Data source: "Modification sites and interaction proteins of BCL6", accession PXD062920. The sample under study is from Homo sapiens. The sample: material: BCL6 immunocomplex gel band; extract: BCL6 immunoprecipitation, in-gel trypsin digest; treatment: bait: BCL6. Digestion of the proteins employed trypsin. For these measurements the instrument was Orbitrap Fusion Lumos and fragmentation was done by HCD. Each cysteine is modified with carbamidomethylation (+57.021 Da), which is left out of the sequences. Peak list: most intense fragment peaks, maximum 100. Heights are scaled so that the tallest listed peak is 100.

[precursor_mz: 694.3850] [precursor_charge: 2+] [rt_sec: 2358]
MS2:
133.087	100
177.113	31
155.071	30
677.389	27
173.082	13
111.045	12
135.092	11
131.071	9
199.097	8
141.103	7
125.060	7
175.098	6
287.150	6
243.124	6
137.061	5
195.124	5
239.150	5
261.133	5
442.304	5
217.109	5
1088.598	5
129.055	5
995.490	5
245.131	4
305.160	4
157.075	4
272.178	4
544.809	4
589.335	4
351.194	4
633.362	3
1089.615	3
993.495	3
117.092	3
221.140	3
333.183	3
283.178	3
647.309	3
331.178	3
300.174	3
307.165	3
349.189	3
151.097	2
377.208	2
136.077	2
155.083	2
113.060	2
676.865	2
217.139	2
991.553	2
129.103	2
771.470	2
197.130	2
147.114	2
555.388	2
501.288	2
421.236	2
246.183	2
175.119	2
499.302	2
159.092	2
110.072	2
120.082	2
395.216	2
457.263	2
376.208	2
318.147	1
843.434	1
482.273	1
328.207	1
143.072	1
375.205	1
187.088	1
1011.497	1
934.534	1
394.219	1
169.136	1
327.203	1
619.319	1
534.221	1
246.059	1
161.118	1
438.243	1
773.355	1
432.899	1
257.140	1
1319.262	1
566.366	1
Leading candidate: IWPGYSELPVVK (0.90)
PTMs: none
Chemical formula: C68H102N14O17
Calculated monoisotopic mass: 1386.7547 Da
Explained intensity: 8%
Backbone bonds with an ion: 8 of 11
Protein's organism: Homo sapiens
Stretches of unproven order: I1-W2, S6-E7, P9-V10
Annotation: y1 (147.114), y2 (246.183), y4 (442.304), y5 (555.388), y7 (771.470), y8 (934.534), y9 (991.553), y10 (1088.598), y10^2 (544.809), b2 (300.174), y1-H2O (129.103), a2 (272.178), imm Y (136.077), imm W (159.092)